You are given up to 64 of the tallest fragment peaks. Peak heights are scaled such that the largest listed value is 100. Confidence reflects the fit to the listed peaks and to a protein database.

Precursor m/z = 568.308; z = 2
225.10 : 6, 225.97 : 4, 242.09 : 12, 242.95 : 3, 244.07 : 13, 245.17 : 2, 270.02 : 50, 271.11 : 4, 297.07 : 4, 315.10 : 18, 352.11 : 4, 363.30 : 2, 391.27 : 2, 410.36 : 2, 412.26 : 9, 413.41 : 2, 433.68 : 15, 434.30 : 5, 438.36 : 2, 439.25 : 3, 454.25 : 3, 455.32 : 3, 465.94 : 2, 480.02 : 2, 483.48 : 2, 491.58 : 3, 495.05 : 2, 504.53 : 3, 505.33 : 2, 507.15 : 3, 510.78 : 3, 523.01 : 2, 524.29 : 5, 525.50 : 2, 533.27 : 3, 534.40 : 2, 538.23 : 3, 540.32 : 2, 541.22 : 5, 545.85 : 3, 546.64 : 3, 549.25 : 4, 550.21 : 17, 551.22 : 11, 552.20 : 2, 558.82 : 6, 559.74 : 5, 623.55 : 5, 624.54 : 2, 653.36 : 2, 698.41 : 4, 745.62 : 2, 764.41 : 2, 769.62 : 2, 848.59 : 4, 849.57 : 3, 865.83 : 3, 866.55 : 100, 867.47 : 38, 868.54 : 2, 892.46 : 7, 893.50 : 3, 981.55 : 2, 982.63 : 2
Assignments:
* 242.09 = a2+
* 244.07 = y2+
* 270.02 = b2+
* 315.10 = y3+
* 412.26 = y4+
* 413.41 = y4+ isotope
* 433.68 = y9++
* 549.25 = b5-NH3+
* 653.36 = b6+
* 698.41 = y7+
* 848.59 = y9-H2O+
* 866.55 = y9+
* 867.47 = y9+ isotope
* 892.46 = b9+
* 893.50 = b9+ isotope
* 981.55 = y10+
* 982.63 = y10+ isotope
Peptide call: [Carbamidomethyl]-PDPAKSAPAPK
Conf.: 90%
Alternative assignments: -
Elemental formula: C50H82N14O16 | Matched intensity: 64% | Precursor neutral mass: 1134.601 Da | Order taken from the database: P3-A4, K5-S6, P10-K11

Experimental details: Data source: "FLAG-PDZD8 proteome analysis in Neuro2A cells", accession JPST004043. Sampled organism(s): Mus musculus. Proteins were subjected to digestion with trypsin. Instrument: LTQ Orbitrap. Fragment masses are of low resolution, good to about 0.5 m/z.